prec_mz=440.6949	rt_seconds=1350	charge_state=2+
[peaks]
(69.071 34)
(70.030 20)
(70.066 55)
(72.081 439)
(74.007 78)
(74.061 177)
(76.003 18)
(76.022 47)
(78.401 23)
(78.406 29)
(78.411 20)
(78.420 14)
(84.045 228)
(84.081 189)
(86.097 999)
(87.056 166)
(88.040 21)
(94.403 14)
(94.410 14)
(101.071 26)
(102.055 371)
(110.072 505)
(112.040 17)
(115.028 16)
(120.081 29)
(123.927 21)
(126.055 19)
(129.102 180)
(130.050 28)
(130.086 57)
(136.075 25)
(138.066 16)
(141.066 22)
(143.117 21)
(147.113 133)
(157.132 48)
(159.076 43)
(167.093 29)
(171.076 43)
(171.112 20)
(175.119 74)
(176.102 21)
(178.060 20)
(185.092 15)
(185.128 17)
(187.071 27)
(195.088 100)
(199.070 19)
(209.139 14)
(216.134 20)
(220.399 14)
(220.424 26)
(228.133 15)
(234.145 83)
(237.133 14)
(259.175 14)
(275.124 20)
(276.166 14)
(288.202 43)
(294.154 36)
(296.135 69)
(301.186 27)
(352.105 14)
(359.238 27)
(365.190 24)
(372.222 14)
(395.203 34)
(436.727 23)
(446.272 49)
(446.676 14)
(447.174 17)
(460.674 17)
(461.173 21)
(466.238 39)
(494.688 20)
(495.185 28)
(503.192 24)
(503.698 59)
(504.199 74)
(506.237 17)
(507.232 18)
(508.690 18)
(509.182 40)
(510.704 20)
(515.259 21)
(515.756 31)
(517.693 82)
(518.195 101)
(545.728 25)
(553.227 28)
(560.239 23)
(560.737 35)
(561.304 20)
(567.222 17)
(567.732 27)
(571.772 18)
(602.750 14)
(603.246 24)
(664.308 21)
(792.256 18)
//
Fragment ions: y1+ +R 175.119 | y2+ +L 288.202 | y3+ +A 359.238 | y4+ +S 446.272 | y5+ +D 561.304 | y6+ +C 664.308 | b2-H2O+ 199.070 | a1+ 102.055 | Imm-E-H2O 84.045 | Imm-L/I 86.097 | Imm-D 88.040
Best match: ESCDSALR
Assignment confidence: 99%
Also possible: none
Formula: C33H57N11O15S
Monoisotopic mass: 879.3756 Da
Precursor mass error: -0.4 ppm
Share of listed intensity explained: 31%
Cleavages seen: 6 of 7
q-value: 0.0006
From protein: F-actin-capping protein subunit alpha-1 (CAPZA1, P52907)
Location: 122-129
Measured neutral mass: 879.375 Da
Order taken from the database: E1-S2

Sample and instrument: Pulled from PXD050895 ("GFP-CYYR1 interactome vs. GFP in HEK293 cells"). Taxonomy: Homo sapiens. Conditions of this sample: strain: HEK293; material: cell lysate; extract: GFP-Trap affinity pull-down. The protease here was trypsin. The spectra come from Q Exactive HF-X, and fragmentation was by HCD.